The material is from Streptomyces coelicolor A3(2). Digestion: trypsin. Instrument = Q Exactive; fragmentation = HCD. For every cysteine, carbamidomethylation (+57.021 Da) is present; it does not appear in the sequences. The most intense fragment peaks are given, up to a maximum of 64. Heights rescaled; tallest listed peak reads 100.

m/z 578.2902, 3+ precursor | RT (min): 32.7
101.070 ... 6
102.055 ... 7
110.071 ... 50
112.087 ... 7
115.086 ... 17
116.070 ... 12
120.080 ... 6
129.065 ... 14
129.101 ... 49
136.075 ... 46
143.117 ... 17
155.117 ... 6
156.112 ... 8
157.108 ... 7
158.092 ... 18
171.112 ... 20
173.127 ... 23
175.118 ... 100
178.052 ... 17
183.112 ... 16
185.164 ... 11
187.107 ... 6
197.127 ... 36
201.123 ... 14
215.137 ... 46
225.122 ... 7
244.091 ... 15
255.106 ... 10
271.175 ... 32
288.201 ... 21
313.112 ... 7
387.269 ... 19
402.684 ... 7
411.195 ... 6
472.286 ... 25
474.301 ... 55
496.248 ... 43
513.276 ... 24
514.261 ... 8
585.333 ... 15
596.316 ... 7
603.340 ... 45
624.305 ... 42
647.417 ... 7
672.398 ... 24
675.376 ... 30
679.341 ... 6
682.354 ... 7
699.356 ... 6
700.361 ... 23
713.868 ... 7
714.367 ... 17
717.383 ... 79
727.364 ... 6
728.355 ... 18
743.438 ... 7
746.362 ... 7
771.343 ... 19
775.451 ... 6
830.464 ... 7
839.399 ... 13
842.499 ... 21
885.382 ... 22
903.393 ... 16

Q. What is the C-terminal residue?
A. Arginine, R.

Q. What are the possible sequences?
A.
- ELDRQM[Oxidation]NLNESVLR - almost certain

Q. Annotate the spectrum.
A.
y1 175.12
y6 717.38
y4 474.30
a2 215.14
y5 603.34
b4-18 496.25
b5-18 624.31
y2-17 271.18
LDRQ internal 513.28
y6-17 700.36
b7-18 885.38
y2 288.20
y3 387.27
b6-18 771.34
y1-17 158.09
b7 903.39
y5-18 585.33
NE internal 244.09
b7-64 839.40
b4 514.26
b2-18 225.12
a1 102.06
R-17 immonium 112.09
y7 830.46
y1-18 157.11
Q immonium 101.07
y11-18^2+ 679.34
SV internal 187.11

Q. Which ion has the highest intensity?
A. The ion observed at m/z 175.118 is y1. It represents the last residue (R), charge 1+.